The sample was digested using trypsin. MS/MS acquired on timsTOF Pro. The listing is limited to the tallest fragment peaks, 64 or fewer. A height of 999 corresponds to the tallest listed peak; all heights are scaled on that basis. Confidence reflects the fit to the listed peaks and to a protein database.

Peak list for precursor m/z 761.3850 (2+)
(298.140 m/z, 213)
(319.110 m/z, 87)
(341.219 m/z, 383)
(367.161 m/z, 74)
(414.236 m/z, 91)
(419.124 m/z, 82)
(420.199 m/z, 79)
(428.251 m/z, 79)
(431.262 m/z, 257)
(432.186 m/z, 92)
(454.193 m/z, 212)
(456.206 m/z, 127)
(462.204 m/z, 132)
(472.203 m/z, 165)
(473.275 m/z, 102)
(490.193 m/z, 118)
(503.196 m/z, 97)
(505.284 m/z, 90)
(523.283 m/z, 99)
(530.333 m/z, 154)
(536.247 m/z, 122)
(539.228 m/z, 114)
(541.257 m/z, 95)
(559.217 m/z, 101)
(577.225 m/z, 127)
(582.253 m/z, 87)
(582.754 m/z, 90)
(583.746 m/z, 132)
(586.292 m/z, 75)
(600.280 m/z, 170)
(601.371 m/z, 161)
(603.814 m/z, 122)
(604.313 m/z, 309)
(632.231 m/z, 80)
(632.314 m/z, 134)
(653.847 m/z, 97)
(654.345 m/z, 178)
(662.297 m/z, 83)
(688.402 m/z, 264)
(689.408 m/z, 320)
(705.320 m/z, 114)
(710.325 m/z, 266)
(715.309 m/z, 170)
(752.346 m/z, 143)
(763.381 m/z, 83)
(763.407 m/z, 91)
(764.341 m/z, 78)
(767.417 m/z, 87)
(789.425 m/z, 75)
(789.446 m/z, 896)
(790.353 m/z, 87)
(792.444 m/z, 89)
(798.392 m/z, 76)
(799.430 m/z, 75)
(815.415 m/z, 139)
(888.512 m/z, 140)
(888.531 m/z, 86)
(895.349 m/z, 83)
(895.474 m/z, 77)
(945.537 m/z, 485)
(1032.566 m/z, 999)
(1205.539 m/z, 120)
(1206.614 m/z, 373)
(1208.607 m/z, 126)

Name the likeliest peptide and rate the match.
  DTVC[Propionamide]SGVTSAVNVAK, probability 99%

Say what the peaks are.
431.26 -> y4; 530.33 -> y5; 601.37 -> y6; 688.40 -> y7; 789.45 -> y8; 888.51 -> y9; 945.54 -> y10; 473.28 -> y10^2; 1032.57 -> y11; 1206.61 -> y12; 603.81 -> y12^2; 490.19 -> b4; 577.23 -> b5; 1205.54 -> b12; 414.24 -> y4-NH3; 298.14 -> b3-H2O; 559.22 -> b5-H2O; 715.31 -> b7-H2O; 462.20 -> a4

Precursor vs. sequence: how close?
Taking 761.3825 as the calculated m/z, the error equals +3.3 ppm.